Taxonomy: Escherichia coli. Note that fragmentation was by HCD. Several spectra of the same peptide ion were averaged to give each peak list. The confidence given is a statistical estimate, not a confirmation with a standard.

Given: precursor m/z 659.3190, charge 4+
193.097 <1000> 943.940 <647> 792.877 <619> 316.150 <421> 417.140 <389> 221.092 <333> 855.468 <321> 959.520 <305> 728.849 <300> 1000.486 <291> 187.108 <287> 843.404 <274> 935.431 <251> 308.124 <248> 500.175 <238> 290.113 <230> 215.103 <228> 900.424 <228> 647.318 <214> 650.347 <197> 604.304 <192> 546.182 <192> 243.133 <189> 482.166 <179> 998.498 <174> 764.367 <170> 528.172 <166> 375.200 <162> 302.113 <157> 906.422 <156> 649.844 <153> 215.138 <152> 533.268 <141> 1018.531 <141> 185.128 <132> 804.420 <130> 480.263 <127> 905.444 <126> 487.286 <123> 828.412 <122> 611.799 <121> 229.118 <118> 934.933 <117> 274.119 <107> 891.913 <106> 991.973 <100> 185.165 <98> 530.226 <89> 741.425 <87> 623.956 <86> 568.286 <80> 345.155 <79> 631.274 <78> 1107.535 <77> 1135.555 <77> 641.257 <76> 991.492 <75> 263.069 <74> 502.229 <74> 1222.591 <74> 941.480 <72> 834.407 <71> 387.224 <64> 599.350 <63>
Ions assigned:
IA internal: 185.128
DV-CO internal: 187.108
a2: 193.097
DV internal: 215.103
b2: 221.092
LD internal: 229.118
b3-H2O: 290.113
b3: 308.124
SLD internal: 316.150
y4: 375.200
y6: 533.268
y12++: 568.286
y7: 604.304
y13++: 611.799
y14++: 647.318
y15++: 728.849
y16++: 764.367
y17++: 792.877
y9: 804.420
y18++: 843.404
y19-NH3++: 891.913
y19++: 900.424
y20-H2O++: 934.933
y20-NH3++: 935.431
y10: 941.480
y20++: 943.940
y21-NH3++: 991.973
y11: 998.498
y21++: 1000.486
b11: 1107.535
y12: 1135.555
y13: 1222.591
Rank 1: GYSLDVLSNTGAYASHGHSIASAGGNK, almost certain
Molecular formula: C112H172N34O40 | Monoisotopic mass: 2633.2470 Da | Intensity explained: 63% | Bond coverage: 18 of 26 | Protein: Putative xanthine dehydrogenase molybdenum-binding subunit XdhA (xdhA, Q46799) | Species: Escherichia coli